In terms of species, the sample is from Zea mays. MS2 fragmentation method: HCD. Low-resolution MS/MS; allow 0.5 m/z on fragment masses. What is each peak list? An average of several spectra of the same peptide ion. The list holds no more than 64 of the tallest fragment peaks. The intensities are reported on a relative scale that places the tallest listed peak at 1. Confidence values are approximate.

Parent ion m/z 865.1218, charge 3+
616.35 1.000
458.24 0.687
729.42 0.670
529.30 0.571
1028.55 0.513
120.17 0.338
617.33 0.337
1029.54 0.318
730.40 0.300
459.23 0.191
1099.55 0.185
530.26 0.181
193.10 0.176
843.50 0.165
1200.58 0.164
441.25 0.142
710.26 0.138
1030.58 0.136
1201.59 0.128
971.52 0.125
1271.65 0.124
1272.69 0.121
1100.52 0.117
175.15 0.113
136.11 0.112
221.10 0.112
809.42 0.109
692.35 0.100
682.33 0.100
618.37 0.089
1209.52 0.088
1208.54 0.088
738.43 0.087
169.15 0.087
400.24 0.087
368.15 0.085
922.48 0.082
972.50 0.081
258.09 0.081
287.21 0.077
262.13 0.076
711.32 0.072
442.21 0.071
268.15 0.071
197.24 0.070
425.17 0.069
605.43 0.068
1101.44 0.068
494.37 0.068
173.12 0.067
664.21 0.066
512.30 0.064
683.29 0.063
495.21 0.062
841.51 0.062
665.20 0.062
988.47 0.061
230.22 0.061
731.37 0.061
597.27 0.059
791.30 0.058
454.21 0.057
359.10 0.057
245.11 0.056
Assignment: GYFGN(deam)GIVLTN(deam)ALATAGELLSAPVSR [99%]
Modifications: deamidation on N5 and deamidation on N11
Chemical formula: C116H185N29O38
Share of listed intensity explained: 78%
Order not shown by the fragments: G1-Y2, N5-G6, T10-A12, E18-L19, P23-V24
Annotation: 120.17 [F immonium], 136.11 [Y immonium], 175.15 [y1], 193.10 [a2], 221.10 [b2], 245.11 [y2-NH3], 262.13 [y2], 368.15 [b3], 425.17 [b4], 441.25 [y4-NH3], 458.24 [y4], 459.23 [y4 M+1], 529.30 [y5], 530.26 [y5 M+1], 597.27 [b6], 616.35 [y6], 617.33 [y6 M+1], 682.33 [a7], 710.26 [b7], 729.42 [y7], 730.40 [y7 M+1], 791.30 [b8-H2O], 809.42 [b8], 922.48 [b9], 971.52 [y9], 972.50 [y9 M+1], 1028.55 [y10], 1029.54 [y10 M+1], 1099.55 [y11], 1100.52 [y11 M+1], 1200.58 [y12], 1201.59 [y12 M+1], 1209.52 [b12], 1271.65 [y13], 1272.69 [y13 M+1]